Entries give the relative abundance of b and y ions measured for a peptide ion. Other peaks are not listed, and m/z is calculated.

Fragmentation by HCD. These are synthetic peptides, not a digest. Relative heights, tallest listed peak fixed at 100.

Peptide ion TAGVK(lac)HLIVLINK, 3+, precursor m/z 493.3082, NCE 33
147.113 : 49 = y1; 173.092 : 75 = b2
261.156 : 100 = y2; 374.240 : 31 = y3
475.313 : 12 = y8^2; 487.324 : 33 = y4
575.371 : 18 = y9^2; 586.392 : 29 = y5
624.906 : 13 = y10^2; 653.416 : 38 = y11^2
688.935 : 15 = y12^2; 699.476 : 24 = y6
812.560 : 20 = y7; 949.619 : 39 = y8

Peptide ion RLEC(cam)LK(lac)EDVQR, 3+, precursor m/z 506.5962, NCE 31
152.092 : 1 = y2^2; 175.119 : 21 = y1
201.627 : 1 = y3^2; 259.140 : 1 = y4^2
270.192 : 3 = b2; 303.178 : 16 = y2
323.661 : 1 = y5^2; 399.235 : 18 = b3
402.246 : 32 = y3; 423.719 : 5 = y6^2
517.273 : 42 = y4; 560.277 : 1 = y8^2
624.798 : 1 = y9^2; 646.315 : 100 = y5
846.432 : 27 = y6; 872.466 : 1 = b6
959.516 : 1 = y7; 1119.546 : 1 = y8

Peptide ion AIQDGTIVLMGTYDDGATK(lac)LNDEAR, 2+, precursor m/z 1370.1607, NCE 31
175.119 : 69 = y1; 185.128 : 14 = b2
246.156 : 38 = y2; 313.187 : 28 = b3
375.199 : 55 = y3; 485.235 : 10 = b5
490.226 : 33 = y4; 586.283 : 100 = b6
604.269 : 86 = y5; 699.367 : 62 = b7
717.353 : 80 = y6; 798.436 : 20 = b8
911.520 : 31 = b9; 917.469 : 21 = y7
1018.516 : 38 = y8; 1042.560 : 13 = b10
1099.582 : 11 = b11; 1146.575 : 27 = y10
1200.629 : 2 = b12; 1261.602 : 1 = y11
1376.629 : 35 = y12; 1539.692 : 16 = y13
1640.740 : 10 = y14; 1697.761 : 50 = y15
1721.805 : 4 = b17; 1828.802 : 18 = y16
1941.886 : 31 = y17

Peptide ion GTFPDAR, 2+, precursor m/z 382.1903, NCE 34
159.076 : 6 = b2; 175.119 : 17 = y1
229.622 : 21 = y4^2; 246.156 : 100 = y2
303.156 : 1 = y5^2; 361.183 : 15 = y3
403.198 : 1 = b4; 458.236 : 43 = y4
605.304 : 11 = y5

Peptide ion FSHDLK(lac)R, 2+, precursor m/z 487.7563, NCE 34
175.119 : 16 = y1; 235.108 : 4 = b2
370.706 : 100 = y5^2; 372.167 : 4 = b3
375.235 : 7 = y2; 414.222 : 40 = y6^2
487.194 : 4 = b4; 488.319 : 36 = y3
600.278 : 1 = b5; 603.346 : 91 = y4
740.405 : 29 = y5; 800.394 : 1 = b6
827.437 : 16 = y6

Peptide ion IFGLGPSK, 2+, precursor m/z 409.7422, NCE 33
147.113 : 73 = y1; 234.145 : 11 = y2
261.160 : 13 = b2; 318.181 : 14 = b3
331.198 : 52 = y3; 388.219 : 100 = y4
501.303 : 15 = y5; 558.325 : 99 = y6
705.393 : 68 = y7

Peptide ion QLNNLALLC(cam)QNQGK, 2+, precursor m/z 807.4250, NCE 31
147.113 : 16 = y1; 204.134 : 23 = y2
242.150 : 46 = b2; 332.193 : 20 = y3
356.193 : 24 = b3; 446.236 : 39 = y4
470.236 : 8 = b4; 480.750 : 1 = y8^2
516.269 : 1 = y9^2; 574.294 : 26 = y5
583.320 : 10 = b5; 654.357 : 5 = b6
734.325 : 96 = y6; 743.396 : 1 = y13^2
767.441 : 8 = b7; 847.409 : 97 = y7
880.525 : 2 = b8; 960.493 : 82 = y8
1031.530 : 100 = y9; 1040.556 : 1 = b9
1144.614 : 19 = y10; 1258.657 : 11 = y11
1372.700 : 19 = y12; 1485.784 : 1 = y13

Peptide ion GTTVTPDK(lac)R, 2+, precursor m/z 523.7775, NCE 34
159.076 : 7 = b2; 175.119 : 26 = y1
260.124 : 6 = b3; 294.161 : 13 = y4^2
344.685 : 7 = y5^2; 359.193 : 3 = b4
375.235 : 75 = y2; 394.219 : 2 = y6^2
460.240 : 3 = b5; 490.262 : 7 = y3
495.267 : 1 = y8^2; 587.315 : 80 = y4
688.362 : 100 = y5; 787.431 : 32 = y6
888.479 : 14 = y7

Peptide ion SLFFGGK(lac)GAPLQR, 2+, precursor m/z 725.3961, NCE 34
175.119 : 20 = y1; 201.123 : 35 = b2
348.192 : 18 = b3; 416.262 : 2 = y3
495.260 : 1 = b4; 513.314 : 47 = y4
551.804 : 3 = y10^2; 584.352 : 9 = y5
641.373 : 55 = y6; 809.419 : 9 = b7
841.489 : 12 = y7; 898.510 : 27 = y8
955.532 : 100 = y9; 1102.600 : 55 = y10
1249.669 : 17 = y11

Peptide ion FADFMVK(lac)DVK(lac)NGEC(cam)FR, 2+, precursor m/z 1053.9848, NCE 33
175.119 : 44 = y1; 219.113 : 24 = b2
322.187 : 12 = y2; 334.140 : 100 = b3
481.208 : 19 = b4; 612.249 : 17 = b5
668.282 : 7 = y5; 711.317 : 9 = b6
720.347 : 3 = b11^2; 911.433 : 4 = b7
1026.460 : 4 = b8; 1496.709 : 49 = b12